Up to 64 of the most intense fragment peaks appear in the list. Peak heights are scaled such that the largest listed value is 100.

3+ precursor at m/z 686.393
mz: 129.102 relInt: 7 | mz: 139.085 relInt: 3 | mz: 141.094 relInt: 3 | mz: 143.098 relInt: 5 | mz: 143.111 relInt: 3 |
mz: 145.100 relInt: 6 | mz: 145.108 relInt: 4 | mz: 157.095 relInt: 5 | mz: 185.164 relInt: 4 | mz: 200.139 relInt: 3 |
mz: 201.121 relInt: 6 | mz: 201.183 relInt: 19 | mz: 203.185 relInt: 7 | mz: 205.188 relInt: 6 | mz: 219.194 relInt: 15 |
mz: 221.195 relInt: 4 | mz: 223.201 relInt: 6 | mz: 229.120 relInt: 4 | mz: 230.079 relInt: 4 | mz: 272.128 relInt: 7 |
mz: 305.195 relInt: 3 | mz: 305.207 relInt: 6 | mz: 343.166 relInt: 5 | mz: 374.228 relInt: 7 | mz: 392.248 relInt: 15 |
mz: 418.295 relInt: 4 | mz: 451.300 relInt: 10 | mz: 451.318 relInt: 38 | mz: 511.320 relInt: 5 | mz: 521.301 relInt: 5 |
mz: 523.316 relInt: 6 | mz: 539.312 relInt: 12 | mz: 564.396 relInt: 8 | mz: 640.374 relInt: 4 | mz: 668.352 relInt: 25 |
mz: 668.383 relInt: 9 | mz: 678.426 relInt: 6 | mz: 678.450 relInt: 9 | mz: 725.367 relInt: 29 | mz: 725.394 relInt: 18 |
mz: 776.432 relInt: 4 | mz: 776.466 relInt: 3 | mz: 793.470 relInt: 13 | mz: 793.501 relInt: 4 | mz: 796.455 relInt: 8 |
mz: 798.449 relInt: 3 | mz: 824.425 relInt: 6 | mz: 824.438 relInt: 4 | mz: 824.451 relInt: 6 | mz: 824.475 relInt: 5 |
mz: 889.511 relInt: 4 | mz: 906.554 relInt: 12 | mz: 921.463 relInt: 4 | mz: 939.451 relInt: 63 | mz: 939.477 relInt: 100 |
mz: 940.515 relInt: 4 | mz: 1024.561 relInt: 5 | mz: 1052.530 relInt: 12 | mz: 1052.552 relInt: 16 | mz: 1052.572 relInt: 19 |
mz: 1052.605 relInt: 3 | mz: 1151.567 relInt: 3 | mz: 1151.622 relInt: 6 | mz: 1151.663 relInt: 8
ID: (itraq8)-SFEGVDIVIDNLK(itraq8) - almost certain, 99%
PTMs: an iTRAQ 8-plex tag on the N-terminus and an iTRAQ 8-plex tag on K13
Chemical formula: C79[13C]14H153N21[15N]2O28
Calculated mass: 2056.1666 Da
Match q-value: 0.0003
Protein: WDFY family member 4 (WDFY4, A0ABI7WG71)
Position in protein: 1674-1686
Species: Felis catus
Assignments: y1 = 451.32; y2 = 564.40; y3 = 678.45; y4 = 793.47; y5 = 906.55; b1 = 392.25; b2 = 539.31; b3 = 668.35; b4 = 725.37; b5 = 824.45; b6 = 939.48; b7 = 1052.55; b8 = 1151.62; y4-NH3 = 776.43; y12-H2O 2+ = 824.48; b2-H2O = 521.30; b6-H2O = 921.46; a2 = 511.32; a7 = 1024.56; GV-CO internal = 129.10; GV internal = 157.10; DI-CO internal = 201.12; DI internal = 229.12

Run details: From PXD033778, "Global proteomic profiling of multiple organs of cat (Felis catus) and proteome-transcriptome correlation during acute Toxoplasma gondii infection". The sample is from Felis catus. Sample conditions: time: 7 days post-infection. Digest: trypsin. The instrument in this experiment was TripleTOF 5600.